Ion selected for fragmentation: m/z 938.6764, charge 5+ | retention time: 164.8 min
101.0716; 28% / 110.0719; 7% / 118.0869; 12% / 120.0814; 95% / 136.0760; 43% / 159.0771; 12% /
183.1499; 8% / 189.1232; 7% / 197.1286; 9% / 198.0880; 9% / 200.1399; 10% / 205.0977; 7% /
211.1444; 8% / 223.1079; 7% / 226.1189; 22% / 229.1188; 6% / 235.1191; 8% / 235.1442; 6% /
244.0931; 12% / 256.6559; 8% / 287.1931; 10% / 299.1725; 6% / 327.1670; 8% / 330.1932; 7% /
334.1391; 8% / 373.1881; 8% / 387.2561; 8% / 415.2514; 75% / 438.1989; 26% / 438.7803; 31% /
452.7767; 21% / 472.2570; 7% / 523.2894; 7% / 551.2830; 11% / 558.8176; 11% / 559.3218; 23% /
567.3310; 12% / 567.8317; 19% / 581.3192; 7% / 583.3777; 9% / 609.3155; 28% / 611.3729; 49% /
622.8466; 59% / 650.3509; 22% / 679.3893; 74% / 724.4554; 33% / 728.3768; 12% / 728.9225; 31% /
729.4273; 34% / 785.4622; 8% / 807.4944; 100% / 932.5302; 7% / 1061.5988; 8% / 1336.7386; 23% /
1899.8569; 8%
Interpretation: [+229.1629]-GQPVLT[+79.9663]PPDQLVIANIDQSDFEGFSYVNPQFVHPILQSAV [60%]; alternatively another sequence or form [40%]
Precursor neutral mass: 4688.346 Da
Annotated peaks: imm. Q 101.0716; imm. H 110.0719; y1 118.0869; imm. F 120.0814; imm. Y 136.0760; y2 189.1232; b1 287.1931; IAN internal 299.1725; FEG internal 334.1391; PQF internal 373.1881; a2 387.2561; b2 415.2514; PPDQ internal 438.1989; PQFV internal 472.2570; PPDQL internal 551.2830; a4 583.3777; PQFVH internal 609.3155; b4 611.3729; PPDQLV internal 650.3509; b5 724.4554; b6-H3PO4 807.4944

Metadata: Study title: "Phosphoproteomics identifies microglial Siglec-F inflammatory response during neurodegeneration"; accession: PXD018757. This sample is of Mus musculus origin. The peptides result from digestion with trypsin. Precursor fragmentation: HCD.